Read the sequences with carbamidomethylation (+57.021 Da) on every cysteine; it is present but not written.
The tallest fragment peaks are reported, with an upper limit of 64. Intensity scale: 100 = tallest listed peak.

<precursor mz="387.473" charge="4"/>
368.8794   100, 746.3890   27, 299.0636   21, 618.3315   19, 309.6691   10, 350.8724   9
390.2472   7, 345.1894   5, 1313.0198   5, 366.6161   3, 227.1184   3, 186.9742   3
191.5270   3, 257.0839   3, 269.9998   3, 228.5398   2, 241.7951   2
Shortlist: {"FLKIAEVGAGGNKSR": "90%"}
Modified residues: none | Explained intensity: 30% | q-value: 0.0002 | Taxon: Homo sapiens | Measured neutral mass: 1545.863 Da | Order not shown by the fragments: F1-V7, G10-N12, K13-R15
Fragment ions: 309.6691: y6^2 | 345.1894: y7^2 | 390.2472: y3 | 618.3315: y6 | 746.3890: y8

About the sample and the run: Species: Homo sapiens. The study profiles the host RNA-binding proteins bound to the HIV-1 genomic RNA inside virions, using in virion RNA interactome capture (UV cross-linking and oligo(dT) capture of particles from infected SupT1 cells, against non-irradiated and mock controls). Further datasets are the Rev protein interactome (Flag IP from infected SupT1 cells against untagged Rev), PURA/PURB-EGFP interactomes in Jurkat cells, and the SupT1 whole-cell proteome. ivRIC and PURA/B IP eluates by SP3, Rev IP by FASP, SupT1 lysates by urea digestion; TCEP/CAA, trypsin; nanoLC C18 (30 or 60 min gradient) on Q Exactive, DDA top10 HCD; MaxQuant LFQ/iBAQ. Recorded for this sample: strain: Jurkat Flp-In T-REx; material: GFP-trap immunoprecipitate from cell lysate. The sample was digested using trypsin. Spectrometer: Q Exactive. The software merged each recognised isotope cluster into one peak at charge 1.